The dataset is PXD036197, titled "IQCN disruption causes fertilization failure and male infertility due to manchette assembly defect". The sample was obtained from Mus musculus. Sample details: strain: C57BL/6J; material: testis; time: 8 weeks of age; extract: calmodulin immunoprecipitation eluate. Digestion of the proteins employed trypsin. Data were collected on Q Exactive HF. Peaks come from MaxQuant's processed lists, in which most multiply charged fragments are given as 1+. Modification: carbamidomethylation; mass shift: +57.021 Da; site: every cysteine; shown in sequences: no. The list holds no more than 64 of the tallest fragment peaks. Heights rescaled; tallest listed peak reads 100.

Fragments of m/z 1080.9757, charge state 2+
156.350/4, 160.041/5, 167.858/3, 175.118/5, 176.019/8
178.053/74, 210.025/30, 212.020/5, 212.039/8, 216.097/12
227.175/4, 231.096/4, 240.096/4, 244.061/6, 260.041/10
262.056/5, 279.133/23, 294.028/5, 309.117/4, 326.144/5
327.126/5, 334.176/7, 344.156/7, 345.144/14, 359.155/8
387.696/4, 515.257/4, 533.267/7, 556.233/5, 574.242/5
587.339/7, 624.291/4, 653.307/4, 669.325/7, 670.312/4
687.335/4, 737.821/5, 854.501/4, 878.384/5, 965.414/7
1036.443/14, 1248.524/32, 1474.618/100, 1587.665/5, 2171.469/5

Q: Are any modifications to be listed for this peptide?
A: No, there is none to report.

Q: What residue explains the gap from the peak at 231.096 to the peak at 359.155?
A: The residue matching the gap of 128.059 is glutamine (Q), residue mass 128.059.

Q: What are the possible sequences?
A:
#1 TEQSQLPEPDASACNPSSSR | confident

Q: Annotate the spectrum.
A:
175.118,y1+
216.097,QS internal
231.096,b2+
326.144,QSQ-H2O internal
344.156,QSQ internal
359.155,b3+
515.257,y5-H2O+
533.267,y5+
556.233,b5-H2O+
574.242,b5+
669.325,b6-H2O+
670.312,b6-NH3+
687.335,b6+
737.821,y14++
878.384,y8+
965.414,y9+
1036.443,y10+
1248.524,y12+
1474.618,y14+